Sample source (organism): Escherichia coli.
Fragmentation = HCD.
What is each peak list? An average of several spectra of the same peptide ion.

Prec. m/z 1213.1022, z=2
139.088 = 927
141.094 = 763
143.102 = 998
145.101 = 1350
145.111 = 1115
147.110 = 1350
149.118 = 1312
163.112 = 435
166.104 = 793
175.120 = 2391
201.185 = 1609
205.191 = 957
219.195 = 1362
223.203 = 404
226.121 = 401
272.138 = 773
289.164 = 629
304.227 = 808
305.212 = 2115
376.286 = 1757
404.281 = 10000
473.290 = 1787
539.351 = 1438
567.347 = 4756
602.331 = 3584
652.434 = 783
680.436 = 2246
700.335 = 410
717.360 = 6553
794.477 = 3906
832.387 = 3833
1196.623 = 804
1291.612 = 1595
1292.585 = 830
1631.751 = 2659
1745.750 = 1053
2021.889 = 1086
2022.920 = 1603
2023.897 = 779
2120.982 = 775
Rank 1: (itraq8)-VYLNPQDC(cam)SVIN(deam)DEALNR 99%
Chemical formula: C96[13C]7H165N28[15N]O36S
Theoretical neutral mass: 2424.1898 Da
Explained intensity: 71%
Taxon: Escherichia coli
Annotated peaks: y1 at 175.120; y2 at 289.164; y4 at 473.290; y5 at 602.331; y6 at 717.360; y7 at 832.387; y11 at 1291.612; y14 at 1631.751; b1 at 404.281; b2 at 567.347; b3 at 680.436; b4 at 794.477; y2-NH3 at 272.138; y6-NH3 at 700.335; a1 at 376.286; a2 at 539.351; a3 at 652.434; int. PQ at 226.121; cleaved tag at 305.212